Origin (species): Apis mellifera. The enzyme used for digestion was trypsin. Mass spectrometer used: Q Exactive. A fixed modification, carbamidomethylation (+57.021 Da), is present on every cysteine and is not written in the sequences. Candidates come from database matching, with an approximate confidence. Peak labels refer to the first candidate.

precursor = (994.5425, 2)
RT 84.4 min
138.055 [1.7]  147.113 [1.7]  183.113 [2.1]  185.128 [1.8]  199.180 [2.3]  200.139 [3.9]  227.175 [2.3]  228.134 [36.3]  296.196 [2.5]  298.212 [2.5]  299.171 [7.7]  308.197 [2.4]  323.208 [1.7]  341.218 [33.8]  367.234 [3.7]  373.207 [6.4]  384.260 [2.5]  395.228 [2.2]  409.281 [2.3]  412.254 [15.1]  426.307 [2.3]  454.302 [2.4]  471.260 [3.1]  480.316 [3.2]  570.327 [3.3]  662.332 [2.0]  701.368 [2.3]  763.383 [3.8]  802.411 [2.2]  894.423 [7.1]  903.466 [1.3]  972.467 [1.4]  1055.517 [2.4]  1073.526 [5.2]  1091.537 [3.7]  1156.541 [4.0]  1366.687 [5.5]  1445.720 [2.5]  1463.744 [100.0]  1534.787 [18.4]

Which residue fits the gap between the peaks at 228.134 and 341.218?
Spacing 113.084 -> leucine or isoleucine (L/I), residue mass 113.084.

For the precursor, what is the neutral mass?
The calculation (m/z − 1.00728) × 2 returns 1987.070 Da.

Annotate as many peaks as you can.
147.113 is y1 | 373.207 is y3 | 662.332 is y6 | 763.383 is y7 | 894.423 is y8 | 1366.687 is y12 | 1463.744 is y13 | 1534.787 is y14 | 228.134 is b2 | 341.218 is b3 | 454.302 is b4 | 1445.720 is y13-18 | 323.208 is b3-18 | 200.139 is a2 | 426.307 is a4 | 185.128 is internal IA | 199.180 is internal LI-28 | 227.175 is internal LI | 298.212 is internal LIA | 308.197 is internal PPL | 412.254 is internal NLIA | 471.260 is internal PPLY | 570.327 is internal PPLYV | 701.368 is internal PPLYVM

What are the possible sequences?
1) INLIAPPLYVMTTSTPEK (prob. 0.99)

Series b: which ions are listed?
b2, b3 and b4.